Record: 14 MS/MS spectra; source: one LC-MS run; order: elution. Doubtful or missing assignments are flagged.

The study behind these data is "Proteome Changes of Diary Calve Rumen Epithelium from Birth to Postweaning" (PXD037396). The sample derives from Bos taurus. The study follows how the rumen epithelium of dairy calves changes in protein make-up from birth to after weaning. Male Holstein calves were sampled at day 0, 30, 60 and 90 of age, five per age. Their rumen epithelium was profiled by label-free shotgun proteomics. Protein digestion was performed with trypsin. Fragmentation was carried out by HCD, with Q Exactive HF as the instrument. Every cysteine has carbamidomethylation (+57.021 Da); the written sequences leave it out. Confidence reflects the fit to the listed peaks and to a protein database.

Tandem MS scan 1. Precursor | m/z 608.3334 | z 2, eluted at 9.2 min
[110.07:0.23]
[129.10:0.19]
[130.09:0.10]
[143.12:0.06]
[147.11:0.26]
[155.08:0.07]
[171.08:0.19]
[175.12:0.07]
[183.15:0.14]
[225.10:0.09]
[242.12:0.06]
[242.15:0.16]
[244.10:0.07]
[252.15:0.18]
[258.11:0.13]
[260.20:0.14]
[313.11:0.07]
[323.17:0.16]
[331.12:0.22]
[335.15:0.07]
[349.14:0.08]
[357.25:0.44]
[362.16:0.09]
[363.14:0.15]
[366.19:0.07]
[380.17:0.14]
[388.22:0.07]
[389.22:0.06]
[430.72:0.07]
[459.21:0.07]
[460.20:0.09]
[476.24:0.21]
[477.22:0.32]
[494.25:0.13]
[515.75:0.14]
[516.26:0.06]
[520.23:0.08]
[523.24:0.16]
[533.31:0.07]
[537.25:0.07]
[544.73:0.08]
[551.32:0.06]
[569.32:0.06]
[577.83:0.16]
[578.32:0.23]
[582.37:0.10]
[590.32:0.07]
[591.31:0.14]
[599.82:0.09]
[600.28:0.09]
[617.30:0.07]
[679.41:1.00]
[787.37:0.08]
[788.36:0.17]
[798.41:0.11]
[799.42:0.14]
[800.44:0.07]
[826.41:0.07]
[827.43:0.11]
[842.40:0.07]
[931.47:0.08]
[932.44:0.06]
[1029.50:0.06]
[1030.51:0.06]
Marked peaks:
110.07 immonium H
129.10 y1-H2O
130.09 y1-NH3
147.11 y1
225.10 b2-H2O
260.20 y2
323.17 int(PPQ)
357.25 y3
362.16 b3-H2O
363.14 b3-NH3
366.19 b6++
380.17 b3
520.23 b4-NH3
533.31 int(PPQPL)
537.25 b4
582.37 y5
599.82 precursor-NH3++
679.41 y6
842.40 b7-NH3
Ranking:
1. QNHR(+0.98)PPQPLK 90%

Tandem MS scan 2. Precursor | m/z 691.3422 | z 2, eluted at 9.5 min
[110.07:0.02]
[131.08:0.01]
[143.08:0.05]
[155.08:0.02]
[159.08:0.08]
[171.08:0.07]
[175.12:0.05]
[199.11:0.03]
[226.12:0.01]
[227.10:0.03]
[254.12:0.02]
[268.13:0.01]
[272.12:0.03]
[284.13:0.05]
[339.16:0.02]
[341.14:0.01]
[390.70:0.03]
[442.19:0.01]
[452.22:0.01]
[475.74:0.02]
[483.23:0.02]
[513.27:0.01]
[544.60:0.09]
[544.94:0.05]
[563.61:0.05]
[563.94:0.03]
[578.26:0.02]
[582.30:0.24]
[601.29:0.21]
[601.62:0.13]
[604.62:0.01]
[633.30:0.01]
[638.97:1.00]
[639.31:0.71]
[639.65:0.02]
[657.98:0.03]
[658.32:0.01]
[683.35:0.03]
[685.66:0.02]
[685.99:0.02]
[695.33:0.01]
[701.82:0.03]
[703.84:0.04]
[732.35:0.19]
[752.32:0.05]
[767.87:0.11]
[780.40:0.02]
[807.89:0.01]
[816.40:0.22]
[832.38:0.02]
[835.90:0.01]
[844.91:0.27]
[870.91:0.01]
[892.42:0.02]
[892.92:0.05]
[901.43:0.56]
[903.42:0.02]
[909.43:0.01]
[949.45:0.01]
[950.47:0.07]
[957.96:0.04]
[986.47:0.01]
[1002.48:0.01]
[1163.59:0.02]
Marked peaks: -
Ranking: unassigned

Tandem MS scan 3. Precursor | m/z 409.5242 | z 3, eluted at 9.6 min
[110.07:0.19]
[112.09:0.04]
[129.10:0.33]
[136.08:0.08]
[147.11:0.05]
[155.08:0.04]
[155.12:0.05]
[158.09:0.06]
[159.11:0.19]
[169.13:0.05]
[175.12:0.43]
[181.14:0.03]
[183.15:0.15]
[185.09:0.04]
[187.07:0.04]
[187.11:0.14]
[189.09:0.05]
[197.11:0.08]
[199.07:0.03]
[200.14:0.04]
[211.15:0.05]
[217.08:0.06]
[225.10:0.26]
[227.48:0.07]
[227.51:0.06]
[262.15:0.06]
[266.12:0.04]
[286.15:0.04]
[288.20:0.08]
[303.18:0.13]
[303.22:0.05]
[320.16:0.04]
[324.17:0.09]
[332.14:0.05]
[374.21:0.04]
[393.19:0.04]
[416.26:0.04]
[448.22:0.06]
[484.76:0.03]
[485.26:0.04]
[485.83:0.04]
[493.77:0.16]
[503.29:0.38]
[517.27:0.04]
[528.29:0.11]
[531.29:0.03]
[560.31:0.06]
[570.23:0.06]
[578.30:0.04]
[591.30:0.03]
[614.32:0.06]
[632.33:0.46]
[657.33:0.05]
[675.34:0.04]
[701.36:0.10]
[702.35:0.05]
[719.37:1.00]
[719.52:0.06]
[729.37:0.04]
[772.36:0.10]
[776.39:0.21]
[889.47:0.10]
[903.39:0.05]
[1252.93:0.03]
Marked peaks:
110.07 immonium H
112.09 immonium R-NH3
158.09 y1-NH3
175.12 y1
197.11 a2
225.10 b2
286.15 y2-NH3
303.18 y2
320.16 y6-H2O++
324.17 b3
374.21 y3
528.29 y5
570.23 b5
657.33 y6
772.36 y7
903.39 y8
Ranking:
1. SHVMDEAT(-18.01)AQR 80%
2. SHVMDE(-18.01)ATAQR 5%
Same sequence; the site is what is uncertain.

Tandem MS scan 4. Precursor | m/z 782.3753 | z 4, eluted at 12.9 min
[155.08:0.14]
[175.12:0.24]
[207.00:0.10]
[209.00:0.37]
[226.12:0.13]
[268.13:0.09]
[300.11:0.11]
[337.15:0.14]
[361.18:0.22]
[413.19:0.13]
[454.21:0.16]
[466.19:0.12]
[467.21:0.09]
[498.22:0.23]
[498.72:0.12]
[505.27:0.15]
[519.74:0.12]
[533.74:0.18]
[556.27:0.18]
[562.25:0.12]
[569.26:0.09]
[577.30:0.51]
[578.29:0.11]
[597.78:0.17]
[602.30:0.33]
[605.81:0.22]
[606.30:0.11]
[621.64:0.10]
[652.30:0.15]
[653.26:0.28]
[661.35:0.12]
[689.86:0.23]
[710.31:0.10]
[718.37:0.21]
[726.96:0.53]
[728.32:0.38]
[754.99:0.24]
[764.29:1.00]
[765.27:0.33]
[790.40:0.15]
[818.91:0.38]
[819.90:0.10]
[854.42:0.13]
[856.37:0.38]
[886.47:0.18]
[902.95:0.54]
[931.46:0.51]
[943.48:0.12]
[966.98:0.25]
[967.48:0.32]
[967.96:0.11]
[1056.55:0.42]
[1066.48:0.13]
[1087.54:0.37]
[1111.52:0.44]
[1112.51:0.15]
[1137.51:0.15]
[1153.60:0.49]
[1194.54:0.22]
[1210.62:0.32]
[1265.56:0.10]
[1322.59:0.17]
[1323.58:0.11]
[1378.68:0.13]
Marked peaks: -
Ranking: no confident match

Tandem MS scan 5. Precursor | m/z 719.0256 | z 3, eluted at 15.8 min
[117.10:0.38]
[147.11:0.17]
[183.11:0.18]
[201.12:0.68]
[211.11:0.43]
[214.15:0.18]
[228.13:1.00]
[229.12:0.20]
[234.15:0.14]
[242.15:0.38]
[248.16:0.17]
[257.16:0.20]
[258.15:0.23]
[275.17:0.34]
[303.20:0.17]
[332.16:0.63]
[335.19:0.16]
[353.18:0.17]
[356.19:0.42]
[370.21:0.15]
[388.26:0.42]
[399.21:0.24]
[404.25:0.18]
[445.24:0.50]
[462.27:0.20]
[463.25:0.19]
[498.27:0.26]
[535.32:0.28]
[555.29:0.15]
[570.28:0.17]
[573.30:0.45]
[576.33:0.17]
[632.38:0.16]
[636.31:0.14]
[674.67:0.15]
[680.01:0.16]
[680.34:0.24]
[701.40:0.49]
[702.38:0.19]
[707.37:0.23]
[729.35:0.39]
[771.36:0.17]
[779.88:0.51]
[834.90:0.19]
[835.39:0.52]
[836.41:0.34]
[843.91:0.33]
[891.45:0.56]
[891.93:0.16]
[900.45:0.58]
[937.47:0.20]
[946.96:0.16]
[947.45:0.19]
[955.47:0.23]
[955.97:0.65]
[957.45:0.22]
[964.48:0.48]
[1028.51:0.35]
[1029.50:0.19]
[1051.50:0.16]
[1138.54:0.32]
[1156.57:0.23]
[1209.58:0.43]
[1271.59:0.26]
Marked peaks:
147.11 y1
183.11 int(SL-H2O)
201.12 int(SL)
211.11 b2-NH3
214.15 int(QL-CO)
228.13 b2
242.15 int(QL)
248.16 y2
356.19 b3
370.21 int(QQL)
570.28 y10-NH3++
632.38 y5
636.31 y11++
701.40 y6-H2O
702.38 y6-NH3
729.35 y13++
771.36 y14-NH3++
779.88 y14++
834.90 y15-H2O++
835.39 y15-NH3++
843.91 y15++
891.45 y8
891.93 y16-NH3++
900.45 y16++
955.47 y17-H2O++
955.97 y17-NH3++
964.48 y17++
1028.51 y9
1156.57 y10
1271.59 y11
Ranking:
1. VQQLQTSVDQHGDSLRN(+0.98)TK 95%

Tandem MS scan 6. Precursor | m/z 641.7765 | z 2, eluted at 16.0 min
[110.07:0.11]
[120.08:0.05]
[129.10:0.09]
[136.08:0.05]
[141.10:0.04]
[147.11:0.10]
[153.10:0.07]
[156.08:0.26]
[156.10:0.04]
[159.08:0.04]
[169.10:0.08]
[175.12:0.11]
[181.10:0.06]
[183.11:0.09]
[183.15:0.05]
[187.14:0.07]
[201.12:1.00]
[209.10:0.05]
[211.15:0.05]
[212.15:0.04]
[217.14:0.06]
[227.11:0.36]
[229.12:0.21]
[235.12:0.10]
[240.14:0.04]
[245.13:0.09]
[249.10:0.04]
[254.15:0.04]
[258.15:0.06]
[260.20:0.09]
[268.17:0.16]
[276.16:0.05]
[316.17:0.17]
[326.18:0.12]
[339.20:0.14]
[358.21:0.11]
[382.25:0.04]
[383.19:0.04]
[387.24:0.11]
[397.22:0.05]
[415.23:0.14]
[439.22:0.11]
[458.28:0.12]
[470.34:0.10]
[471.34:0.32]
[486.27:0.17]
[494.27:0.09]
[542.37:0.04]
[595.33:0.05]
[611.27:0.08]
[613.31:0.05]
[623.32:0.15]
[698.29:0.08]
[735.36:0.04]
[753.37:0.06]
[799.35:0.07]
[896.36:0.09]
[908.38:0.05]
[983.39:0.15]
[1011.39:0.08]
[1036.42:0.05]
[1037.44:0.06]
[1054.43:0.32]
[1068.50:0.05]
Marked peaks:
129.10 y1-H2O
136.08 immonium Y
147.11 y1
201.12 a2
229.12 b2
258.15 y2-H2O
276.16 y2
439.22 y3
611.27 y5
698.29 y6
799.35 y7
896.36 y8
983.39 y9
1036.42 y10-H2O
1054.43 y10
Ranking:
1. DIASD(-18.01)TSGDYEK 75%
2. DIAS(-18.01)DTSGDYEK 10%
Same sequence; the site is what is uncertain.

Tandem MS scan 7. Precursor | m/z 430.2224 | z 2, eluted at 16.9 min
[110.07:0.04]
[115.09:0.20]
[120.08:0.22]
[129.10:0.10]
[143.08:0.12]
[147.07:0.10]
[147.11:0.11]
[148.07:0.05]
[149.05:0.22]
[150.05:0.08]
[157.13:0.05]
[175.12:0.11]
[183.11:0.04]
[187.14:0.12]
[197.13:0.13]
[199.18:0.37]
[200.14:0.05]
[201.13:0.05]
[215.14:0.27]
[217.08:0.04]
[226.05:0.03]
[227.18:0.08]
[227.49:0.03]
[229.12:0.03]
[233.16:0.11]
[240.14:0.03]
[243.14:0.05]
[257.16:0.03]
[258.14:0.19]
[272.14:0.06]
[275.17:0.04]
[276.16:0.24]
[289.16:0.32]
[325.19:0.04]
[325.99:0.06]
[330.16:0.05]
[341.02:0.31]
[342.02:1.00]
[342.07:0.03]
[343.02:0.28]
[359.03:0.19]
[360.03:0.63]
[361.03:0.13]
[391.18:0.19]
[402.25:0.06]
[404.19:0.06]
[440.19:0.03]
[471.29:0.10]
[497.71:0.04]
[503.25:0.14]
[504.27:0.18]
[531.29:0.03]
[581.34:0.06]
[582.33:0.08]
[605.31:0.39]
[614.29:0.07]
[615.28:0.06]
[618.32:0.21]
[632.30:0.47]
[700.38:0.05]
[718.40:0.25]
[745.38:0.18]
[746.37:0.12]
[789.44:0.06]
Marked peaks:
129.10 y1-H2O
147.11 y1
183.11 b2-H2O
201.13 b2
240.14 b3-H2O
258.14 b3
615.28 b6
Ranking:
1. VTGDNQPK at M+1 25%
2. AREQEAR 25%
The evidence is split between these peptides.

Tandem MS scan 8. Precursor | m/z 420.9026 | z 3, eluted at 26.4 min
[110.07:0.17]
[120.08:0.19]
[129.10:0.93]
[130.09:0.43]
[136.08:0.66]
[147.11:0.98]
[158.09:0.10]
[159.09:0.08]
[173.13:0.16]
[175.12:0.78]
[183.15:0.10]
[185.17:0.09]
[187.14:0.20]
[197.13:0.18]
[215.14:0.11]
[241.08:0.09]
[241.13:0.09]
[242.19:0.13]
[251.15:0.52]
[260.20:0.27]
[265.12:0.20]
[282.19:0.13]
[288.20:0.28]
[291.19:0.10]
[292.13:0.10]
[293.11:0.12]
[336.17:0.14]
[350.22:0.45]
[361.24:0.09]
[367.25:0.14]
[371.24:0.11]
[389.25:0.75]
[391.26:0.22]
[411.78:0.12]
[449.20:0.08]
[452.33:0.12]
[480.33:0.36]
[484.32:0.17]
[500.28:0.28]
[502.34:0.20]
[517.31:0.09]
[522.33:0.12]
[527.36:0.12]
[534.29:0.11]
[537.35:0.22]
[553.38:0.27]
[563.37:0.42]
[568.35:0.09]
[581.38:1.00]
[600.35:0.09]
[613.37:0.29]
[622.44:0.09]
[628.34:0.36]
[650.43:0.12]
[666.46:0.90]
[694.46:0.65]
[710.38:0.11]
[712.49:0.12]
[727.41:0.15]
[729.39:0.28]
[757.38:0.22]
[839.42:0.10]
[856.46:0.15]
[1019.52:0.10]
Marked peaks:
136.08 immonium Y
158.09 y1-NH3
175.12 y1
242.19 b2
288.20 y2
371.24 y3-H2O
389.25 y3
484.32 y4-H2O
502.34 y4
534.29 b4
613.37 y5
710.38 y6-NH3
727.41 y6
839.42 y7-NH3
856.46 y7
1019.52 y8
Ranking:
1. LKYENE(-18.01)LTLR 85%

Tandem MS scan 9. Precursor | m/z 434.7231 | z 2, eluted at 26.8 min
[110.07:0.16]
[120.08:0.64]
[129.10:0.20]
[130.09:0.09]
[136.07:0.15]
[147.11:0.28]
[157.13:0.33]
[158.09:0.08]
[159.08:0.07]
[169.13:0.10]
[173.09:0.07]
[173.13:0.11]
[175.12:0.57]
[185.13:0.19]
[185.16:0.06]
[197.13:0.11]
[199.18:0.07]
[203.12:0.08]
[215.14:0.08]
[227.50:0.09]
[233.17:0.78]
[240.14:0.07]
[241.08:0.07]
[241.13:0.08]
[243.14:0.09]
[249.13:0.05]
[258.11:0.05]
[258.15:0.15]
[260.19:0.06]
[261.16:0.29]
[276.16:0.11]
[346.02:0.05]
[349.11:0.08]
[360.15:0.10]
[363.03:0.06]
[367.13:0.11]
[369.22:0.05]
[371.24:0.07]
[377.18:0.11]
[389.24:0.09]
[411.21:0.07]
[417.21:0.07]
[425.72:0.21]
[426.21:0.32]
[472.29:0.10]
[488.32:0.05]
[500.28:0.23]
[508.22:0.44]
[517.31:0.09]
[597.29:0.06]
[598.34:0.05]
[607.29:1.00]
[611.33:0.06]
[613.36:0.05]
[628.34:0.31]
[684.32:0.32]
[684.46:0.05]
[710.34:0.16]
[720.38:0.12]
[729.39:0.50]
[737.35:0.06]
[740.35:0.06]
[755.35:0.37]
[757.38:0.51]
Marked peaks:
120.08 immonium F
158.09 y1-NH3
175.12 y1
233.17 a2
261.16 b2
360.15 y3-NH3
377.18 y3
508.22 y4
607.29 y5
720.38 y6
Ranking:
1. FLVMSDR at M+1 99%

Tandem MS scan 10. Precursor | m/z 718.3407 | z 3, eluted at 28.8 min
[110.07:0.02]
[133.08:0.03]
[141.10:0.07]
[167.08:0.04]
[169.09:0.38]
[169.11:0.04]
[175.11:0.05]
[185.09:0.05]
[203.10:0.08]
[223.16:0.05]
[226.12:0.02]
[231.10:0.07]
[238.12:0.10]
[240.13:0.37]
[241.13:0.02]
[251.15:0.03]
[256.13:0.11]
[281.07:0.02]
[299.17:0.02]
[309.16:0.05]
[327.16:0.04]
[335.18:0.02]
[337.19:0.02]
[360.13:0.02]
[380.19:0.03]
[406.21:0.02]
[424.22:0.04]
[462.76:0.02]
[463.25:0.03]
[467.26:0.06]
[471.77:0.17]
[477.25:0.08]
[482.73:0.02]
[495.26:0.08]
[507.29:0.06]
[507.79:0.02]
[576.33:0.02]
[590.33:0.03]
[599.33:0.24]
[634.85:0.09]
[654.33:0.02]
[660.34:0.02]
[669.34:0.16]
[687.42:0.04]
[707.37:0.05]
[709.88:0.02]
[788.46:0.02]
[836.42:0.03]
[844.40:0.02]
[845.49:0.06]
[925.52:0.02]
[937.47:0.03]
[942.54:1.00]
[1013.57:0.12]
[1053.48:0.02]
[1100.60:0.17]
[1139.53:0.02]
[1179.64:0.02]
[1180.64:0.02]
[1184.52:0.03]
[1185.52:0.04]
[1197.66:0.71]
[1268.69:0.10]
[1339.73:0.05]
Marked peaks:
203.10 a2
231.10 b2
463.25 y4
576.33 y5
707.37 y6
836.42 y7
844.40 b7
937.47 y8
1139.53 y10
Ranking:
1. TEELNKEVASN(+0.98)TEMIQTSK 80%

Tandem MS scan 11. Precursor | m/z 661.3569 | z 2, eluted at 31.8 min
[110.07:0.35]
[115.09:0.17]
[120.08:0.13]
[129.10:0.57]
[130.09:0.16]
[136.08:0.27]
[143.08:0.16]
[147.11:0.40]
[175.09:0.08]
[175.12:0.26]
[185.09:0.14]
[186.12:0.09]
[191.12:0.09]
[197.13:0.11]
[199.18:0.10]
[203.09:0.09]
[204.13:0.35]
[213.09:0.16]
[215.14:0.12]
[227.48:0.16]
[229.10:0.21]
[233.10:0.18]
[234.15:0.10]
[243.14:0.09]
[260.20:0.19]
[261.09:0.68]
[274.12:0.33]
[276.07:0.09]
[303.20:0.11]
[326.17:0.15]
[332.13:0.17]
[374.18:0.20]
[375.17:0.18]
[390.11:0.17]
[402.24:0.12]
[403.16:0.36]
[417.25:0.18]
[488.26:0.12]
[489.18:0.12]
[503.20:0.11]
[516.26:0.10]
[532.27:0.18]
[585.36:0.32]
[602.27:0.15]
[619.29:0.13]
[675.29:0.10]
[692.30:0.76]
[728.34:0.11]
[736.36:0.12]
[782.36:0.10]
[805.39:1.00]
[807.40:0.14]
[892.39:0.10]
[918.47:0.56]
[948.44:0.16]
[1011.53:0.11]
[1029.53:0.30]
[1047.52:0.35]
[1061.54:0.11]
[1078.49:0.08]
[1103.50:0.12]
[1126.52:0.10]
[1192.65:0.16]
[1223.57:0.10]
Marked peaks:
129.10 y1-H2O
130.09 y1-NH3
136.08 immonium Y
147.11 y1
260.20 y2
585.36 y5
736.36 b6
948.44 b8
1011.53 y9-H2O
1029.53 y9
Ranking:
1. KYSEEVPDILK at M+1 99%

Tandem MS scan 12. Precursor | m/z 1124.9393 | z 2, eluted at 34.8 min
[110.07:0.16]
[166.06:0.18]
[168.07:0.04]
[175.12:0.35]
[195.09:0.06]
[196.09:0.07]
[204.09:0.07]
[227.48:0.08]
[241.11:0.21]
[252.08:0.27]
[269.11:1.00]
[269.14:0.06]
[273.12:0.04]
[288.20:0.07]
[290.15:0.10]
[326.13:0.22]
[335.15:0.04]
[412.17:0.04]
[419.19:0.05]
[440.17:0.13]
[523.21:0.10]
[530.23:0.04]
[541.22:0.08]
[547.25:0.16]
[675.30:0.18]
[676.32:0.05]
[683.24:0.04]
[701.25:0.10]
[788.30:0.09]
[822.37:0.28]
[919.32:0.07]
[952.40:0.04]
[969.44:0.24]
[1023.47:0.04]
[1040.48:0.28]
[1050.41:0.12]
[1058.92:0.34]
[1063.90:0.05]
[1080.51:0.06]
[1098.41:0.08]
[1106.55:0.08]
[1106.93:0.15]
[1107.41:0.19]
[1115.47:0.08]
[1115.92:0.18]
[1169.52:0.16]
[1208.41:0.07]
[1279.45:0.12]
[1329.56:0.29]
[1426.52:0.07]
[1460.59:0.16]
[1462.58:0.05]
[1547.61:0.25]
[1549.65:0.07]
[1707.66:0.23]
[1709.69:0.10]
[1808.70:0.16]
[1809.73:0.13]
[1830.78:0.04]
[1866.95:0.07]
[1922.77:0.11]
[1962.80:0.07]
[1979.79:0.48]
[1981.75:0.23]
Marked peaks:
110.07 immonium H
175.12 y1
195.09 int(HG)
241.11 a2
269.11 b2
273.12 y2-NH3
290.15 y2
326.13 b3
419.19 y3
440.17 b4
523.21 b5-H2O
530.23 y4-NH3
541.22 b5
547.25 y4
675.30 y5
683.24 b6-H2O
701.25 b6
822.37 y6
919.32 b8
952.40 y7-NH3
969.44 y7
1023.47 y8-NH3
1040.48 y8
1050.41 y17-NH3++
1058.92 y17++
1115.92 precursor-NH3++
1169.52 y9
1208.41 b10
1279.45 b11
1329.56 y10
1426.52 b12
1460.59 y11
1547.61 y12
1707.66 y13
1808.70 y14
1922.77 y15
1979.79 y16
Ranking:
1. MHGNTCSMCEAFFQQEDR at M+1 99%

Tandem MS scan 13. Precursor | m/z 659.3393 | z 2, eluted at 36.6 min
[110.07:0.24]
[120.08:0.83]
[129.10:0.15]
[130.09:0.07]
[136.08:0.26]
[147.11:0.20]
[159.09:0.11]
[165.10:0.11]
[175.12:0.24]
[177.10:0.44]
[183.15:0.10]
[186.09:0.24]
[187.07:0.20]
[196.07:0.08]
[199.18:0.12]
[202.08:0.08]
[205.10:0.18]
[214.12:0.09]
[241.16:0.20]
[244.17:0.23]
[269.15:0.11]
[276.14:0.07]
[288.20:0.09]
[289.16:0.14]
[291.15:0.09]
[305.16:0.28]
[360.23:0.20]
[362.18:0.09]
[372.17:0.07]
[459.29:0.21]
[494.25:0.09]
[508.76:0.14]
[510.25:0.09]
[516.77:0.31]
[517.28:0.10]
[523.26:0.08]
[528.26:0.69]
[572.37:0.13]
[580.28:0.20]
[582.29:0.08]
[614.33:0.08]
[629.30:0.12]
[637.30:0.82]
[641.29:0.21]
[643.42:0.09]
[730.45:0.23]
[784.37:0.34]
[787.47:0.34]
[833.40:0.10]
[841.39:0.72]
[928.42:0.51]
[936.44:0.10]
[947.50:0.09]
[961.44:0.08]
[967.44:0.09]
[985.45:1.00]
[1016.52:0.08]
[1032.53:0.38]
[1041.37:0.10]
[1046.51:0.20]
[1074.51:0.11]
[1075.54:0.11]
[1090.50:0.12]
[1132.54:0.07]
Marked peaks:
129.10 y1-H2O
130.09 y1-NH3
147.11 y1
187.07 b2
244.17 y2
516.77 y9++
1032.53 y9
1046.51 a10
1074.51 b10
Ranking:
1. GEVPEVDVNLPK + a sodium ion in place of a proton (+21.982 Da) (site open) 40%

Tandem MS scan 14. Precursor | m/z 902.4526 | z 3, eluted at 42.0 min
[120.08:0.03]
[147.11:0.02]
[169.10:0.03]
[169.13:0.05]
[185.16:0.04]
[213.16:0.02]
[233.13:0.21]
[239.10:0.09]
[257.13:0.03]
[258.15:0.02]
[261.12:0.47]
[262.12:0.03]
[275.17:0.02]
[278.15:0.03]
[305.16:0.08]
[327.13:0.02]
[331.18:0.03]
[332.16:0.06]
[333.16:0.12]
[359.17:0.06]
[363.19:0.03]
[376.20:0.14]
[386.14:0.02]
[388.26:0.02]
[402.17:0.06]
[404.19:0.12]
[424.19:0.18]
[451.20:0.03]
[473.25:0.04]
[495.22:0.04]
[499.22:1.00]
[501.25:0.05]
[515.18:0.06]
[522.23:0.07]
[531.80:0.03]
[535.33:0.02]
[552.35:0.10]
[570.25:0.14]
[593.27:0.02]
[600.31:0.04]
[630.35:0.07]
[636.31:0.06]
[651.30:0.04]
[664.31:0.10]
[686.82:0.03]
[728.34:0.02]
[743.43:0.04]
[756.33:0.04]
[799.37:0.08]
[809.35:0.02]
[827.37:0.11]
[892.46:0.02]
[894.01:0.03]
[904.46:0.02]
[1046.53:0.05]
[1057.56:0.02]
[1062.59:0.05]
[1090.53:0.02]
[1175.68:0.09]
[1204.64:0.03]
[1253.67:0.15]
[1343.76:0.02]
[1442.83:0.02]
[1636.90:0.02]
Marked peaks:
120.08 immonium F
185.16 a2
213.16 b2
600.31 y6
1057.56 y10
1204.64 y11
Ranking:
1. LVSPETEASEESLQFSLEKPAAGER at M+1 55%